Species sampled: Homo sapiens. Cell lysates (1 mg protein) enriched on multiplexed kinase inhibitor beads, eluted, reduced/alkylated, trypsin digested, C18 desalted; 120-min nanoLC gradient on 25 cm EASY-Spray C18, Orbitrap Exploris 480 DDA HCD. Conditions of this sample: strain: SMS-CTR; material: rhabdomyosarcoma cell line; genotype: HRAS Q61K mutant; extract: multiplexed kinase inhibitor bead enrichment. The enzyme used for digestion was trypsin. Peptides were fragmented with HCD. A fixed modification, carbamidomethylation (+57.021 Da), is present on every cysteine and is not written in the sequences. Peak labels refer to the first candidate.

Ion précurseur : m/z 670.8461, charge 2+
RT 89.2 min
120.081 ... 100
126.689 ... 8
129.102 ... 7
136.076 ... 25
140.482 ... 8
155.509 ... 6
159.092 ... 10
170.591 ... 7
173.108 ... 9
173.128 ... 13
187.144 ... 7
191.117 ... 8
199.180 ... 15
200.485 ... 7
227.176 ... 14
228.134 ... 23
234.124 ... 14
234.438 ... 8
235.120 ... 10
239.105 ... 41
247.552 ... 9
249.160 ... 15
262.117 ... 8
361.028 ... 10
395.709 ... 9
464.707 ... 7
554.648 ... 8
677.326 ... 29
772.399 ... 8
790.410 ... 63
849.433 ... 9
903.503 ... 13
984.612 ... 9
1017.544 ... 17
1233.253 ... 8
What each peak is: 120.081 [immonium F], 199.180 [internal-LI-CO], 227.176 [internal-LI], 228.134 [internal-IN], 234.124 [internal-NF-CO], 235.120 [b2], 262.117 [internal-NF], 395.709 [b7^2], 677.326 [b6], 772.399 [b7-H2O], 790.410 [b7], 903.503 [b8], 1017.544 [b9]
Plausible peptides: {"HPEVDVLINFAS": "75%"}